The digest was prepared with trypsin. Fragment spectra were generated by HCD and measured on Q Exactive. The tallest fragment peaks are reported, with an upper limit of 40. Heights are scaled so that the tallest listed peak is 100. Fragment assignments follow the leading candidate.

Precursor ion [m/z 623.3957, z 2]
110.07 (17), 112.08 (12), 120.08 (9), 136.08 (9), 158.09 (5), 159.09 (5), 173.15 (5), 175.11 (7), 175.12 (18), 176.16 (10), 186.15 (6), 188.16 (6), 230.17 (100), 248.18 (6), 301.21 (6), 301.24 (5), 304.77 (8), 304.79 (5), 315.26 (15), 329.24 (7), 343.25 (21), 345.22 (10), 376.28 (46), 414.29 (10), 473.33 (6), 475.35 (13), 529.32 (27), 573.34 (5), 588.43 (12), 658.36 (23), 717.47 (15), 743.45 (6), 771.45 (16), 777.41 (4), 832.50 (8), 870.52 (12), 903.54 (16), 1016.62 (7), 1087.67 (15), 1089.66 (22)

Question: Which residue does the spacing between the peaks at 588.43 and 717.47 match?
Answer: Gap: 129.04 | Match: glutamate (E) | Residue mass: 129.04

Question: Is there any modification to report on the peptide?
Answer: The answer is yes: a TMT 6/10/11-plex tag on the N-terminus and a TMT 6/10/11-plex tag on K7.

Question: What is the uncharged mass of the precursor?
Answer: 1244.777 Da, found by subtracting 1.00728 from the m/z and multiplying the difference by 2.

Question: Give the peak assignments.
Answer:
230.17 → intact tag
376.28 → y1
529.32 → b3
658.36 → b4
343.25 → b1
903.54 → y6
771.45 → b5
315.26 → a1
717.47 → y4
475.35 → y2
588.43 → y3
870.52 → b6
414.29 → b2
832.50 → y5
743.45 → a5

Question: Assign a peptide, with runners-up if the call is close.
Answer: [TMT6plex]-LADELVK[TMT6plex]
Probability correct: 99%

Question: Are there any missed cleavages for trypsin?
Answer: No site was missed.

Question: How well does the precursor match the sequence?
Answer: The expected m/z is 623.3946, making the error +1.8 ppm.

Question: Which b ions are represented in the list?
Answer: b1, b2, b3, b4, b5 and b6.

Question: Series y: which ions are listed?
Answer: y1, y2, y3, y4, y5 and y6.